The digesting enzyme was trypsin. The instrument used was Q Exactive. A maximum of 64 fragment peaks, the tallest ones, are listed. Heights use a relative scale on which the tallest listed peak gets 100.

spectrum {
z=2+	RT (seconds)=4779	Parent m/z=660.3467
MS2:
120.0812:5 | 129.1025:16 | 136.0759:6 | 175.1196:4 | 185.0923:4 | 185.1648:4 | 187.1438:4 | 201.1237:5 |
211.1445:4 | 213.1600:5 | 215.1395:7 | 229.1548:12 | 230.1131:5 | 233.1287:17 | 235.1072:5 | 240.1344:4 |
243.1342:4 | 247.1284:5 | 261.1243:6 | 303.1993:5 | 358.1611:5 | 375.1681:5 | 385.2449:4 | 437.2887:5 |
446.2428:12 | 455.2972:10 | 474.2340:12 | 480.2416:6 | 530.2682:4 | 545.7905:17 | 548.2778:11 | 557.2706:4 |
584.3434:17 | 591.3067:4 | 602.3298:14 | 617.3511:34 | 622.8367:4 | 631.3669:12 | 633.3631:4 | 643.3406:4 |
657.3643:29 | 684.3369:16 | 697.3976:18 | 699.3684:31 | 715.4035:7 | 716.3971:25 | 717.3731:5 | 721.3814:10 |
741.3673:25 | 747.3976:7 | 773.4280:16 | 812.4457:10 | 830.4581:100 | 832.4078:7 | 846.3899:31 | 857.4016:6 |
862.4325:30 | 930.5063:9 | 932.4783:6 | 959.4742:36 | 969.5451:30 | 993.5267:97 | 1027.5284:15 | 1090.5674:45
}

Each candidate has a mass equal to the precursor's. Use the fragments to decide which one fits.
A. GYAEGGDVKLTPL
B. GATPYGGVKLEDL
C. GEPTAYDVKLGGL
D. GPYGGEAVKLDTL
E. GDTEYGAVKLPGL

The answer is B. The b and y ion matches total 1 for A, 8 for B, 0 for C, 1 for D and 0 for E.

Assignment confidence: 0.99
Explained peaks: {"247.1284": "y2", "617.3511": "y5", "773.4280": "y7", "830.4581": "y8", "993.5267": "y9", "1090.5674": "y10", "545.7905": "y10(2+)", "230.1131": "b3", "358.1611": "y3-H2O", "812.4457": "y8-H2O", "622.8367": "y12-H2O(2+)", "375.1681": "internal PYGG", "474.2340": "internal PYGGV", "602.3298": "internal PYGGVK", "136.0759": "Y immonium"}